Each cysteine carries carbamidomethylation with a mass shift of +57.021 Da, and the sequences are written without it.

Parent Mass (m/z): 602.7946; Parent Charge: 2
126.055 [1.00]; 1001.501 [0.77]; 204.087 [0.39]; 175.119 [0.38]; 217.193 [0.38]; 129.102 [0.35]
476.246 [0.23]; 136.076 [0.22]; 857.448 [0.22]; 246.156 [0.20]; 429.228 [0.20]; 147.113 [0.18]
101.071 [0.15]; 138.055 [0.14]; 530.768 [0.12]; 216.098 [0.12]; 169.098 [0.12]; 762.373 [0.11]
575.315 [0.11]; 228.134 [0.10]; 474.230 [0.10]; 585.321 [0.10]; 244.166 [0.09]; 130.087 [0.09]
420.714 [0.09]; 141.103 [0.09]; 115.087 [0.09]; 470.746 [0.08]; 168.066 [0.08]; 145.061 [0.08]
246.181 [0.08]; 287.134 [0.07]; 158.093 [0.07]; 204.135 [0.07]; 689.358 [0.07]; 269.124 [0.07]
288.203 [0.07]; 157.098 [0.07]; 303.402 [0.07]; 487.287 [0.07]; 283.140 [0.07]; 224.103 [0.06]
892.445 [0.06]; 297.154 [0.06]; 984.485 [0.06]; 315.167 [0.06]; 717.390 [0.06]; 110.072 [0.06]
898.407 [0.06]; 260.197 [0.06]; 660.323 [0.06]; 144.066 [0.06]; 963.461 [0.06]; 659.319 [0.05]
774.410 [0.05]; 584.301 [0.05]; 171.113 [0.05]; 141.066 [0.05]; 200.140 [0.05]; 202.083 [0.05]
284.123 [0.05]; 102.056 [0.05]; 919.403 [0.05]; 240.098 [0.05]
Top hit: GSPAN(hexnac)VTEAR, probability 75%; else GS(hexnac)PANVTEAR, probability 5%
The fragments leave the site open.
Interpreted peaks, assuming the first: y1 at 175.12, y2 at 246.16, y4 at 476.25, y5 at 575.32, y6 at 892.45, y8++ at 530.77, b2 at 145.06, y1-NH3 at 158.09, b3-H2O at 224.10, E immonium at 102.06

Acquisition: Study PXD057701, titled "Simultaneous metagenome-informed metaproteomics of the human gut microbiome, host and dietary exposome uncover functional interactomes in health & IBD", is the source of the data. Species listed for the study: Homo sapiens and Mus musculus. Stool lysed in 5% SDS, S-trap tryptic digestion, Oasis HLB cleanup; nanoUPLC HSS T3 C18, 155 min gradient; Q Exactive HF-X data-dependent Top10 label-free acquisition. Enzyme: trypsin. Fragmented by HCD.